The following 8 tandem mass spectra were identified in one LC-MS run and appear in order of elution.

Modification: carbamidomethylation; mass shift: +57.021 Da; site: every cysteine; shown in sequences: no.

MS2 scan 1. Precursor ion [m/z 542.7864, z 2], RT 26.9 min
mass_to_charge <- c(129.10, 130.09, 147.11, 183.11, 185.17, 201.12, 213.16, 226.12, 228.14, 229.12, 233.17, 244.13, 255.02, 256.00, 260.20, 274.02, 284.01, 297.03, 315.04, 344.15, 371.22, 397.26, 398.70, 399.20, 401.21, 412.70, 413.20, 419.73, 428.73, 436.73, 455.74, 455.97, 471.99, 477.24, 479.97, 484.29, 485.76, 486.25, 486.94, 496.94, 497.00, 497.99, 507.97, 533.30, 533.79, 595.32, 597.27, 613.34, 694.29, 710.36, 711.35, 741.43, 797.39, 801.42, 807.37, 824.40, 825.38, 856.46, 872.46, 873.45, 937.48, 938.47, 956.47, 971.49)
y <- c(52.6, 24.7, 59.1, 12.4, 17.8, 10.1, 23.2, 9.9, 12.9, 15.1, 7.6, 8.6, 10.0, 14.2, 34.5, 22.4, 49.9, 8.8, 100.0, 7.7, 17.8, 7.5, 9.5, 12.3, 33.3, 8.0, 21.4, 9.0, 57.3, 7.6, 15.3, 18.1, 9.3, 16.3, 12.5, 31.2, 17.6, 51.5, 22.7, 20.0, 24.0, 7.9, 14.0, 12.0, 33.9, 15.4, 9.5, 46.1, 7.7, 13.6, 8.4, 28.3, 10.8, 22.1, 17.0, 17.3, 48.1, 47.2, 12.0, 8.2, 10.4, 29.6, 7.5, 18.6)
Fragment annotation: 147.11 y1 +K | 260.20 y2 +I | 397.26 y3 +H | 484.29 y4 +S | 613.34 y5 +E | 741.43 y6 +K | 371.22 y6(2+) | 856.46 y7 +D | 428.73 y7(2+) | 971.49 y8 +N(+0.98) | 486.25 y8(2+) | 229.12 b2 +LN(+0.98) | 344.15 b3 +D | 825.38 b7 | 413.20 b7(2+) | 938.47 b8 +I | 129.10 y1-18 | 130.09 y1-17 | 595.32 y5-18 | 419.73 y7-18(2+) | 477.24 y8-18(2+) | 807.37 b7-18 | 201.12 a2 | 797.39 a7 | 533.79 prec-18(2+) | 244.13 internal DK
Peptide: LN(+0.98)DKESHIK - 99%

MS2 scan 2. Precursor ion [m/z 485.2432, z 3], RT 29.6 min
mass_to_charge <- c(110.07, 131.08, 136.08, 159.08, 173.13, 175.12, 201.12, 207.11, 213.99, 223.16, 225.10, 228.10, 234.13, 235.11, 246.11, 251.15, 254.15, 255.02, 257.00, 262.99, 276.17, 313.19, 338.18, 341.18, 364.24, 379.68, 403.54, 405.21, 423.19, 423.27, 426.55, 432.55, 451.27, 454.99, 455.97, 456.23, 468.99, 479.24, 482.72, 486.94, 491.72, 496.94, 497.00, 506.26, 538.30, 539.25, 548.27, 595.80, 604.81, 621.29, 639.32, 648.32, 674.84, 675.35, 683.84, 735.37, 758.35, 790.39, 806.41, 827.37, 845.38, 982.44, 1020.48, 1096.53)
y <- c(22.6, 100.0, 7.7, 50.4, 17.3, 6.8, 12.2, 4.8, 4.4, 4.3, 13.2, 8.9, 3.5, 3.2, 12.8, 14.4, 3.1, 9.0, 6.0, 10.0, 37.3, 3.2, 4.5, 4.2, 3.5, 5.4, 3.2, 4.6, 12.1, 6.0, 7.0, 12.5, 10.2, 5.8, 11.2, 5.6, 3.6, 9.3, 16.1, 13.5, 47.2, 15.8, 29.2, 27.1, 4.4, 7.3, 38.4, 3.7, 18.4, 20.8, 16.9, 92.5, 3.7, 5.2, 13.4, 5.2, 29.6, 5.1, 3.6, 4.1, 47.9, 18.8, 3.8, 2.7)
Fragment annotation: 175.12 y1 +R | 276.17 y2 +T | 405.21 y3 +E | 506.26 y4 +T | 621.29 y5 +D | 758.35 y6 +H | 379.68 y6(2+) | 845.38 y7 +S | 423.19 y7(2+) | 982.44 y8 +H | 491.72 y8(2+) | 548.27 y9(2+) +L | 604.81 y10(2+) +L | 403.54 y10(3+) | 648.32 y11(2+) +S | 432.55 y11(3+) | 683.84 y12(2+) +A | 456.23 y12(3+) | 159.08 b2 +SA | 246.11 b3 +S | 827.37 y7-18 | 482.72 y8-18(2+) | 595.80 y10-18(2+) | 639.32 y11-18(2+) | 674.84 y12-18(2+) | 228.10 b3-18 | 341.18 b4-18 | 131.08 a2 | 479.24 prec-18(3+) | 173.13 internal SL-28 | 201.12 internal SL | 223.16 internal LH-28 | 225.10 internal HS | 251.15 internal LH | 338.18 internal LHS | 364.24 internal LLH | 451.27 internal SLLH | 110.07 imm. H | 675.35 y12-18(2+) iso1
Peptide: SASLLHSHDTETR - 99%

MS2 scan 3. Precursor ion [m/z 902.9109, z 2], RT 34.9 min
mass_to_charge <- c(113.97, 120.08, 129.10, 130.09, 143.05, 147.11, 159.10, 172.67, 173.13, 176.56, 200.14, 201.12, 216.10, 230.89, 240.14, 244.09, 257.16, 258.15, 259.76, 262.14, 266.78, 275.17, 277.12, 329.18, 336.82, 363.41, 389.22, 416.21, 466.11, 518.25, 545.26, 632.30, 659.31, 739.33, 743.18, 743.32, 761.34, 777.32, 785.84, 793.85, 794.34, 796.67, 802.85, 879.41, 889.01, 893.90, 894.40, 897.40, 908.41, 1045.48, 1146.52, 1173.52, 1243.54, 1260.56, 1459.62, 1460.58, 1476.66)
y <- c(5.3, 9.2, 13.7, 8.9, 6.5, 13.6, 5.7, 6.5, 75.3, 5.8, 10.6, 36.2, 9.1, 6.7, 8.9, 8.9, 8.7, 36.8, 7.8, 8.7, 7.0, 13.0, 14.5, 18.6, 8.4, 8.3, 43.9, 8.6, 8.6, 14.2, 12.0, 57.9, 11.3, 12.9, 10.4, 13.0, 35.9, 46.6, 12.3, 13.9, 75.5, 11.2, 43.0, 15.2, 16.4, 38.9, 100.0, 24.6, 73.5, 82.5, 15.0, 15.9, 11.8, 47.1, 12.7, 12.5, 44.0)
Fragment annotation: 147.11 y1 +K | 275.17 y2 +Q | 389.22 y3 +N | 518.25 y4 +E | 632.30 y5 +N | 761.34 y6 +E | 908.41 y7 +F | 1045.48 y8 +H | 1146.52 y9 +T | 1260.56 y10 +N | 1476.66 y12 +SE | 802.85 y13(2+) +Q | 201.12 b2 +SL | 329.18 b3 +Q | 416.21 b4 +S | 545.26 b5 +E | 659.31 b6 +N | 897.40 b8 +TH | 1173.52 b10 +FE | 129.10 y1-18 | 130.09 y1-17 | 258.15 y2-17 | 1243.54 y10-17 | 1459.62 y12-17 | 793.85 y13-18(2+) | 794.34 y13-17(2+) | 743.32 b7-17 | 879.41 b8-18 | 173.13 a2 | 893.90 prec-18(2+) | 894.40 prec-17(2+) | 216.10 internal QS | 244.09 internal EN | 277.12 internal FE | 120.08 imm. F
Peptide: SLQSENTHFENENQK - 99%

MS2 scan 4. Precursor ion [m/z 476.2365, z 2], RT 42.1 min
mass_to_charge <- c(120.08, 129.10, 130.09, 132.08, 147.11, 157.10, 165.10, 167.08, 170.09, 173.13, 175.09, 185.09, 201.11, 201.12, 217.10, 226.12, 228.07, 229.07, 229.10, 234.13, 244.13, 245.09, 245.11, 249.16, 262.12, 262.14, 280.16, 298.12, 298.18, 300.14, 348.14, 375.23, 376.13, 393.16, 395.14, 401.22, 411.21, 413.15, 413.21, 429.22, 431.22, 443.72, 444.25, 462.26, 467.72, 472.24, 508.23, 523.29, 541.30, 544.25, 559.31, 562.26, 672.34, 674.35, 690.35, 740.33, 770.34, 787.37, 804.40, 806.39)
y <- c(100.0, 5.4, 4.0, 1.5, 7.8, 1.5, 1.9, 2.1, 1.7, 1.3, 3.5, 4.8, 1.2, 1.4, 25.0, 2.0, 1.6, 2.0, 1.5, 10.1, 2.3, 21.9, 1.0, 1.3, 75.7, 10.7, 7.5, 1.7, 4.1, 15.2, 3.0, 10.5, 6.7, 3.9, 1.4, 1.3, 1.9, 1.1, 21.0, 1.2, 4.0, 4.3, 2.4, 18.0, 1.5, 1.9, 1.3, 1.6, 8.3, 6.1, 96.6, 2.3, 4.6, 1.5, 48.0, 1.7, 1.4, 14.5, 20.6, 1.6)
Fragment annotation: 147.11 y1 +K | 262.14 y2 +D | 375.23 y3 +L | 462.26 y4 +S | 559.31 y5 +P | 690.35 y6 +M | 804.40 y7 +N | 262.12 b2 +FN | 393.16 b3 +M | 129.10 y1-18 | 130.09 y1-17 | 244.13 y2-18 | 245.11 y2-17 | 444.25 y4-18 | 541.30 y5-18 | 672.34 y6-18 | 787.37 y7-17 | 245.09 b2-17 | 376.13 b3-17 | 234.13 a2 | 467.72 prec-17(2+) | 157.10 internal PS-28 | 167.08 internal PS-18 | 173.13 internal SL-28 | 185.09 internal PS | 201.11 internal MP-28 | 201.12 internal SL | 229.10 internal MP | 298.18 internal PSL | 413.21 internal PSLD | 429.22 internal MPSL | 120.08 imm. F
Peptide: FNMPSLDK - 99%

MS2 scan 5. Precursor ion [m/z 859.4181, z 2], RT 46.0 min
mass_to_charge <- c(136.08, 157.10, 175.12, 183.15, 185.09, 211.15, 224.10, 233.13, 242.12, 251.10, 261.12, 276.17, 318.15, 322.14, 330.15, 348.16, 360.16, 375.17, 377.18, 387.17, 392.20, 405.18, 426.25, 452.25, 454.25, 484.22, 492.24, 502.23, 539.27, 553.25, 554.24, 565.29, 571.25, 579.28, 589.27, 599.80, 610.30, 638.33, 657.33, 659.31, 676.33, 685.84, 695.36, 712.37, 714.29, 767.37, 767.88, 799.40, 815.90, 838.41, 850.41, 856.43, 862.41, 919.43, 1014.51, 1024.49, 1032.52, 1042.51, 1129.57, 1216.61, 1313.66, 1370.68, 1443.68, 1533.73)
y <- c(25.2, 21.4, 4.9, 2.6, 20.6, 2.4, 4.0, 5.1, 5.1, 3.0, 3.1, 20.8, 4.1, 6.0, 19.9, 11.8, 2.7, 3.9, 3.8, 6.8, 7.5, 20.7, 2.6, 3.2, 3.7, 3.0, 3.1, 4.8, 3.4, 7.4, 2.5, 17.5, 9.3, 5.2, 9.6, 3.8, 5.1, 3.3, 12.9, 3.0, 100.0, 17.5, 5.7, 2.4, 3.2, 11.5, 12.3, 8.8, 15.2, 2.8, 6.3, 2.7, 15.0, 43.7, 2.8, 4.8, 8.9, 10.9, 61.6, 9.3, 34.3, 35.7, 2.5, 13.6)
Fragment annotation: 175.12 y1 +R | 276.17 y2 +T | 492.24 y4 +SE | 579.28 y5 +S | 676.33 y6 +P | 862.41 y7 +W | 919.43 y8 +G | 1032.52 y9 +L | 1129.57 y10 +P | 565.29 y10(2+) | 1216.61 y11 +S | 1313.66 y12 +P | 657.33 y12(2+) | 1370.68 y13 +G | 685.84 y13(2+) | 1533.73 y14 +Y | 767.37 y14(2+) | 815.90 y15(2+) +P | 185.09 b2 +SP | 348.16 b3 +Y | 405.18 b4 +G | 502.23 b5 +P | 589.27 b6 +S | 799.40 b8 +PL | 856.43 b9 +G | 1042.51 b10 +W | 659.31 y6-17 | 1014.51 y9-18 | 599.80 y11-18(2+) | 330.15 b3-18 | 387.17 b4-18 | 484.22 b5-18 | 571.25 b6-18 | 838.41 b9-18 | 1024.49 b10-18 | 157.10 a2 | 377.18 a4 | 850.41 prec-18(2+) | 183.15 internal PL-28 | 211.15 internal PL | 224.10 internal GPS-18 | 233.13 internal PY-28 | 242.12 internal GPS | 261.12 internal PY | 318.15 internal PYG | 452.25 internal PSPLG | 454.25 internal PLGW | 136.08 imm. Y | 767.88 y14(2+) iso1
Peptide: SPYGPSPLGWPSSETR - 99%

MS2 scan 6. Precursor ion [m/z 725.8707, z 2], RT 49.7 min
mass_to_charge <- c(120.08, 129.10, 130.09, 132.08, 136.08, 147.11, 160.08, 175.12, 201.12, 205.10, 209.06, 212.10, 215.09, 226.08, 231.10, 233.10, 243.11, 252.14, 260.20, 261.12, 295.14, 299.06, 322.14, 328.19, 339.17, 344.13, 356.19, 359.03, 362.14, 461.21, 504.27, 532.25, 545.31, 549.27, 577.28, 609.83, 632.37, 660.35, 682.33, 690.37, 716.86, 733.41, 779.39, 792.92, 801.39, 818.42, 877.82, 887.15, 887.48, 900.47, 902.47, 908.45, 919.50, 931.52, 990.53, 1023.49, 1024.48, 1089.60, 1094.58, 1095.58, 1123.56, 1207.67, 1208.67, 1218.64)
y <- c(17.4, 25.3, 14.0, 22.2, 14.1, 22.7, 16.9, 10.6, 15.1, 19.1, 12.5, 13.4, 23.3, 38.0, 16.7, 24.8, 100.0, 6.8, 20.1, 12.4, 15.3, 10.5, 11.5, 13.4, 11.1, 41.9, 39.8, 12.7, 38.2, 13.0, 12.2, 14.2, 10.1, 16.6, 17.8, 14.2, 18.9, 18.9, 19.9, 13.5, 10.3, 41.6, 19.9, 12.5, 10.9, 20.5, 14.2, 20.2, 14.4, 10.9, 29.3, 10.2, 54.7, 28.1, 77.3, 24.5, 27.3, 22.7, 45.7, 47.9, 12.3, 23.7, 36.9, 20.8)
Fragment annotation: 147.11 y1 +K | 260.20 y2 +L | 504.27 y4 +DE | 632.37 y5 +K | 733.41 y6 +T | 919.50 y7 +W | 990.53 y8 +A | 1089.60 y9 +V | 545.31 y9(2+) | 1218.64 y10 +E | 609.83 y10(2+) | 660.35 y11(2+) +T | 233.10 b2 +MT | 362.14 b3 +E | 461.21 b4 +V | 532.25 b5 +A | 129.10 y1-18 | 130.09 y1-17 | 902.47 y7-17 | 215.09 b2-18 | 344.13 b3-18 | 205.10 a2 | 716.86 prec-18(2+)
Peptide: MTEVAWTKDELK - 99%
Probable co-eluting peptide: NQIYIQLSEVDK (2+, m/z 725.39): 243.11 b2 | 356.19 b3 | 577.28 y5 | 690.37 y6 | 931.52 y8 | 1094.58 y9 | 1207.67 y10

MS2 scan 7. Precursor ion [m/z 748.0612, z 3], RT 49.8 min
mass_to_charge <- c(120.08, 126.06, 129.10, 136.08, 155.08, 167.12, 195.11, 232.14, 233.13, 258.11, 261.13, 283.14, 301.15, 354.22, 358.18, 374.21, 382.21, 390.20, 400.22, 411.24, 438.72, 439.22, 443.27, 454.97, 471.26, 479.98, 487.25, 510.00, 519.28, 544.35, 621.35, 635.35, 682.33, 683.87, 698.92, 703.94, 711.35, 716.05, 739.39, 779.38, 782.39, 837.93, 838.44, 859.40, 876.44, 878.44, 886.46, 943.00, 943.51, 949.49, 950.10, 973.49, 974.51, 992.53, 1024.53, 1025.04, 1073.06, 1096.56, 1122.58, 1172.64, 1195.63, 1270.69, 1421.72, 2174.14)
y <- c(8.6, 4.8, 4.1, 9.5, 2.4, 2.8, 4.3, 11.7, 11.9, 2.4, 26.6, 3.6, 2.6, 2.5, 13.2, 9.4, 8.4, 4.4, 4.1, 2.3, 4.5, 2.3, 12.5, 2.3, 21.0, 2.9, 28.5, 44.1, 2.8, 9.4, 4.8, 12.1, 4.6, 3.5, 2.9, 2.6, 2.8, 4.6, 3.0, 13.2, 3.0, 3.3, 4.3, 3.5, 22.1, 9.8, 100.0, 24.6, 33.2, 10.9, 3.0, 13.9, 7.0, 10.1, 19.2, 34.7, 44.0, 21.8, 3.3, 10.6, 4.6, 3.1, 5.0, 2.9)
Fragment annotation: 232.14 y2 +GR | 682.33 y6 | 779.38 y7 +P | 390.20 y7(2+) | 876.44 y8 +P | 438.72 y8(2+) | 973.49 y9 +P | 487.25 y9(2+) | 1421.72 y13 | 711.35 y13(2+) | 837.93 y15(2+) +PR | 886.46 y16(2+) +P | 943.00 y17(2+) +L | 1024.53 y18(2+) +Y | 1073.06 y19(2+) +P | 195.11 b2 +PP | 358.18 b3 +Y | 471.26 b4 +L | 411.24 b7(2+) +PPR | 635.35 b11(2+) | 683.87 b12(2+) +P | 859.40 y8-17 | 167.12 a2 | 443.27 a4 | 155.08 internal PG | 233.13 internal PY-28 | 261.13 internal PY | 374.21 internal PYL | 120.08 imm. F | 136.08 imm. Y | 838.44 y15(2+) iso1
Peptide: PPYLPPRPGFFPPPPHSEGR - 99%

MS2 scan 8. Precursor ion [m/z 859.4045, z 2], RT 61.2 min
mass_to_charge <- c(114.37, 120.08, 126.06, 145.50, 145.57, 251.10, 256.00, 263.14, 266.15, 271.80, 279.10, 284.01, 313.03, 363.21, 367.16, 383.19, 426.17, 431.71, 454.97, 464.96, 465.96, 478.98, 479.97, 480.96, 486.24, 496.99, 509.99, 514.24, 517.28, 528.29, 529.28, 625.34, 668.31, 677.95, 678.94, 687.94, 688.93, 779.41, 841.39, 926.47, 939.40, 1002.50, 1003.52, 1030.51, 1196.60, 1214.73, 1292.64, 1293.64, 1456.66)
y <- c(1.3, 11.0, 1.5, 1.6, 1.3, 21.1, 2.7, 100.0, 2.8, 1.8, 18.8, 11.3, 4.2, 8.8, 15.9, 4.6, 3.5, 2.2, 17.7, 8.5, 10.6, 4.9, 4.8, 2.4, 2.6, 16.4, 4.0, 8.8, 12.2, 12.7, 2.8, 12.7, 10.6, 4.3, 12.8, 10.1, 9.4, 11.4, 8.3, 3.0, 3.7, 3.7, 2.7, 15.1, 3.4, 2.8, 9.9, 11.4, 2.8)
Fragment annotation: 263.14 y2 +PF | 528.29 y5 +PPA | 625.34 y6 +P | 779.41 y8 +PG | 926.47 y9 +F | 1292.64 y13 | 279.10 b2 +DY | 426.17 b3 +F | 939.40 b8 | 251.10 a2 | 266.15 internal PPA | 363.21 internal PPPA | 367.16 internal PPGD | 514.24 internal PPGDF | 517.28 internal PGPPPA | 120.08 imm. F | 1293.64 y13 iso1
Peptide: DYFPPGDFPGPPPAPF - 90%

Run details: The sample was obtained from Homo sapiens. How were the ions fragmented? By HCD.